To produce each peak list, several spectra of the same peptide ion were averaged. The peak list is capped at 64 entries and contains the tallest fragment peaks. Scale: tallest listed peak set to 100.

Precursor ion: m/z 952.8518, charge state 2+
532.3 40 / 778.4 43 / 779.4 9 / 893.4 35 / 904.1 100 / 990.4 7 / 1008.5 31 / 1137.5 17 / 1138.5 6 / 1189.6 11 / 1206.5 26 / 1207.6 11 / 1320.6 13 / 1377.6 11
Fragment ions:
- y4, 532.3
- y6 +MD, 778.4
- y7 +D, 893.4
- y8 +D, 1008.5
- y9 +E, 1137.5
- y8-H2O, 990.4
- y10-H2O, 1206.5
- y11-H2O, 1320.6
- y12-H2O, 1377.6
- prec-H3PO4 2+, 904.1
- y6 isotope, 779.4
- y9 isotope, 1138.5
- y10-H2O isotope, 1207.6
Peptide matches:
#1 LGGS[Phospho]DGNSEDDMDNDKR (confidence 45%)
#2 LGGSDGNS[Phospho]EDDMDNDKR (confidence 45%)
The site of the modification is ambiguous.

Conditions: The sample comes from Zea mays. Acquired with HCD fragmentation. Low-resolution MS/MS; allow 0.5 m/z on fragment masses.